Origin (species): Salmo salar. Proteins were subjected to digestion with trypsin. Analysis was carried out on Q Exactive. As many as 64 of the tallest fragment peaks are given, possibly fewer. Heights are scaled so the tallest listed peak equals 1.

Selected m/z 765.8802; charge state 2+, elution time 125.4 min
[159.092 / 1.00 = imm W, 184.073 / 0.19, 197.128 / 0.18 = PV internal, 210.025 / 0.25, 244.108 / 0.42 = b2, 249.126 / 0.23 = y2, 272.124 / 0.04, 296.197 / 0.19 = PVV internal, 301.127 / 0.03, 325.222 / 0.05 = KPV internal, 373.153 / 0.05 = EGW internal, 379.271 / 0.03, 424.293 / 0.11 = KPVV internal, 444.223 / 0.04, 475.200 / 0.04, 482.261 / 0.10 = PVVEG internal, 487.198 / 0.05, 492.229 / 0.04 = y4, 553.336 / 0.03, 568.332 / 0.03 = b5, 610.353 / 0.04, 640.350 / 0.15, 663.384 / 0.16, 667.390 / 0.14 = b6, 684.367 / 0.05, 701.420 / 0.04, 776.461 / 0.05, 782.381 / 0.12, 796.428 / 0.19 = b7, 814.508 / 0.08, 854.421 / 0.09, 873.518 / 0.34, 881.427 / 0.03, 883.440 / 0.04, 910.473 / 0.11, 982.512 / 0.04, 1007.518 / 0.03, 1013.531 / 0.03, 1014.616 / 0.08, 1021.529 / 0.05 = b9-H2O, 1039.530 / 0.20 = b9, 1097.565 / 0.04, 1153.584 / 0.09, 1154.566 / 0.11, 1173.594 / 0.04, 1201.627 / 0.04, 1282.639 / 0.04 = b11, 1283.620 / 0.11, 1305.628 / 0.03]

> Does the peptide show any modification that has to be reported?
No, none.

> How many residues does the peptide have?
Its length is 13 residues.

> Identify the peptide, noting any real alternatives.
* GWKPVVEGWWGMV: high, 99%

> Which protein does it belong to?
Complement factor H-like (LOC106598656, A0ABM3EHC4), residues 66 to 78.

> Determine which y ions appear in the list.
y2 and y4.